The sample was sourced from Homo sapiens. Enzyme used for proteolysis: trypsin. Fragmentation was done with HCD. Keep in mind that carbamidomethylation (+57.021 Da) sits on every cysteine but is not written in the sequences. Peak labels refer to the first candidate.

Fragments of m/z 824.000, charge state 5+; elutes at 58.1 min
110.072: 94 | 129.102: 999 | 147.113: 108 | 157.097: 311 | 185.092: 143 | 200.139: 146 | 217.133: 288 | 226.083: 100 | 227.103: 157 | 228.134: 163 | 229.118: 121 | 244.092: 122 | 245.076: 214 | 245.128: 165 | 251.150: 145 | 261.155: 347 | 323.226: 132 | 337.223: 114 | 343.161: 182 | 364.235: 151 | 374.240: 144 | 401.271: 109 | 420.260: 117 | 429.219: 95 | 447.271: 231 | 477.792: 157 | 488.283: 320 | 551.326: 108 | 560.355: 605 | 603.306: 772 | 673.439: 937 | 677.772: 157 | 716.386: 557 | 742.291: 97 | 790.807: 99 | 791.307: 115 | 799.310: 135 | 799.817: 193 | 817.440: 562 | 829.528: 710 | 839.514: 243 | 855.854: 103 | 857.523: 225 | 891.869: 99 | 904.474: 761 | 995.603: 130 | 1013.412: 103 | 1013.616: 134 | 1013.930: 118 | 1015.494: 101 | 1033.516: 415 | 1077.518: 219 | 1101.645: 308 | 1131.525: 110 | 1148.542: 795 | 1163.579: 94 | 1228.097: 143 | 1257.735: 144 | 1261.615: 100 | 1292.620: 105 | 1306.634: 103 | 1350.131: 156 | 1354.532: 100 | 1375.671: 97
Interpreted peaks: 129.102 (a2) | 673.439 (internal PVLHLI) | 1148.542 (y10) | 603.306 (y5) | 904.474 (y8) | 829.528 (b8) | 560.355 (internal PVLHL) | 817.440 (y7) | 716.386 (y6) | 1033.516 (y9) | 261.155 (y2) | 488.283 (y4) | 157.097 (b2) | 217.133 (internal PF-CO) | 447.271 (internal PVLH) | 245.076 (internal DE) | 343.161 (internal NLD) | 245.128 (internal PF) | 228.134 (internal NL) | 227.103 (internal PE) | 364.235 (internal LHL) | 200.139 (internal NL-CO) | 251.150 (internal LH) | 1257.735 (b12) | 374.240 (y3) | 185.092 (internal PS) | 1013.616 (b10) | 995.603 (b10-H2O) | 244.092 (internal NE) | 229.118 (internal EV) | 1131.525 (y10-NH3) | 147.113 (y1) | 226.083 (internal NE-H2O) | 1261.615 (y11) | 1375.671 (y12) | 110.072 (immonium H)
Leading candidate: GVPVLHLIPSPFPEVWHTMDDNEENLDESTIDNLNK via the M+1 peak
Estimated confidence: leaning, 70%
Alternatives: GVPVLHLIPSPFPEVWHTMDDN[Deamidated]EENLDESTIDNLNK - doubtful, 15%
Deamidation and a 13C precursor both add about 1 Da.
Species: Homo sapiens | Precursor neutral mass: 4114.964 Da (M+1 peak)